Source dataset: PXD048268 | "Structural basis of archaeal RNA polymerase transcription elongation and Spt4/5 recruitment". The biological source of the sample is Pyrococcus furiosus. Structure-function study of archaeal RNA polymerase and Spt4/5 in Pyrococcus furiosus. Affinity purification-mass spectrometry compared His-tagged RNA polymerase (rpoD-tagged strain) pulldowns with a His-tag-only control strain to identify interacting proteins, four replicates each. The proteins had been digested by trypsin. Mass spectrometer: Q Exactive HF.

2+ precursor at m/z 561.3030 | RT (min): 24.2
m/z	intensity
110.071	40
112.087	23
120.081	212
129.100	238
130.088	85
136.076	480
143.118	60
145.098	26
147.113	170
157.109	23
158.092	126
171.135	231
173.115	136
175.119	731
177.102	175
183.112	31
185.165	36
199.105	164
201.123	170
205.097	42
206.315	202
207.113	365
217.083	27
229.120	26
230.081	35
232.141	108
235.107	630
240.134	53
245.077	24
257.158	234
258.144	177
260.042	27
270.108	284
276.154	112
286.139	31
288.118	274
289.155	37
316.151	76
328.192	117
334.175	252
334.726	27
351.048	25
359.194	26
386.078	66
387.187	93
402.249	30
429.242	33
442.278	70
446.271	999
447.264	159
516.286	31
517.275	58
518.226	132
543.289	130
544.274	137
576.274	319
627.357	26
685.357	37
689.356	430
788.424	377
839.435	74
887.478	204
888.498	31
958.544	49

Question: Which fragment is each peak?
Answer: 175.119 y(1) +R; 232.141 y(2) +G; 576.274 y(5) +SQE; 689.356 y(6) +I; 788.424 y(7) +V; 235.107 b(2) +YA; 334.175 b(3) +V; 157.109 y(1)-H2O; 158.092 y(1)-NH3; 207.113 a(2); 183.112 int(IS-H2O); 201.123 int(IS); 112.087 imm R-NH3; 136.076 imm Y

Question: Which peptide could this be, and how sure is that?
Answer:
1. YAVVISQEGR - 0.99